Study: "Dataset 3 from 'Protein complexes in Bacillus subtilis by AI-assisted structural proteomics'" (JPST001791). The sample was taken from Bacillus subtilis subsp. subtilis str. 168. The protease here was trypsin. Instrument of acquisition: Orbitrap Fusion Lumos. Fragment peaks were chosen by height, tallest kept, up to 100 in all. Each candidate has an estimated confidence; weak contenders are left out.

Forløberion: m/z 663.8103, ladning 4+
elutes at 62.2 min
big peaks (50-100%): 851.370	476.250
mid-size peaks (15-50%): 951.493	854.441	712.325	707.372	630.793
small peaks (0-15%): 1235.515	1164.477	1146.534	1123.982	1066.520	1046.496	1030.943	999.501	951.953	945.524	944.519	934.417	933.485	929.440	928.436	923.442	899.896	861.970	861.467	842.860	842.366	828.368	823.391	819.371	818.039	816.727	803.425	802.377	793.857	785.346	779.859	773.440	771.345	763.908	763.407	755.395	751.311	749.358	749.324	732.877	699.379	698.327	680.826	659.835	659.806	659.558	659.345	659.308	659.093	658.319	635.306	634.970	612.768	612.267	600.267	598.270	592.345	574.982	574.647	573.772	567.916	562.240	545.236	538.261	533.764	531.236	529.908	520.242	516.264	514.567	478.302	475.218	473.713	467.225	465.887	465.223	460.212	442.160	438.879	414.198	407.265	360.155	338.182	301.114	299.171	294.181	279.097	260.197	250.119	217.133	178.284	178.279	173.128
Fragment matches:
ion	m/z
a2	173.13
int. YD	279.10
y2	294.18
int. NAL	299.17
int. DNA	301.11
b3	338.18
int. DPF	360.16
y3	407.27
int. DNAL	414.20
int. YYD	442.16
b4	467.23
b12+++	475.22
y8++	476.25
y4	478.30
y9++	533.76
b5	538.26
int. PFDNA	545.24
b14+++	567.92
b10++	573.77
y5	592.35
b15+++	600.27
b11++	630.79
int. PFDNAL	658.32
precursor-H2O++++	659.31
precursor-NH3++++	659.56
precursor-NH3++++ M+1	659.81
y6	707.37
b12++	712.33
b19+++	749.32
b7	749.36
b13-NH3++	785.35
b13++	793.86
y20+++	818.04
b14-H2O++	842.37
b14-NH3++	842.86
b14++	851.37
y7	854.44
b15++	899.90
y8-H2O	933.49
y8	951.49
b9	999.50
b17++	1030.94
y9	1066.52
b10	1146.53
Putative peptide: SLHEAPNHIM(+15.99)NYYDPFDNALFK [0.99]
Error: +0.2 ppm
Explained intensity: 73%
Backbone bonds with an ion: 17 of 21
Species: Bacillus subtilis
Residues whose order the peaks leave open: S1-L2, P6-N7, H8-I9, F21-K22